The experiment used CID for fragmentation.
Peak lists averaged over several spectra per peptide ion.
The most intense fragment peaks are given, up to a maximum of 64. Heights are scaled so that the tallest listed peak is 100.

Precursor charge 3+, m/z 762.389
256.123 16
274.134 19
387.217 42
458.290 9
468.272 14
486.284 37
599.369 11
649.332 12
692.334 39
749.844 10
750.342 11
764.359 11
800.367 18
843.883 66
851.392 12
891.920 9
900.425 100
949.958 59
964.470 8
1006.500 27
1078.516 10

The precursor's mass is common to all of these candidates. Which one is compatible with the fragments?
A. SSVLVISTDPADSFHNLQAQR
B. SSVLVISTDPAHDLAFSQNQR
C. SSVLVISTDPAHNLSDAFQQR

C
Matched b and y ions per candidate: 11 for A, 12 for B and 16 for C.

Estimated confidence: 0.99
Peak annotations: {"y5+": 649.332, "y6+": 764.359, "y7+": 851.392, "y8+": 964.470, "y9+": 1078.516, "y12++": 692.334, "y13++": 749.844, "y14++": 800.367, "y15++": 843.883, "y16++": 900.425, "y17++": 949.958, "y18++": 1006.500, "b3+": 274.134, "b4+": 387.217, "b5+": 486.284, "b6+": 599.369, "y16-NH3++": 891.920, "b3-H2O+": 256.123, "b5-H2O+": 468.272, "a5+": 458.290, "y13++ M+1": 750.342}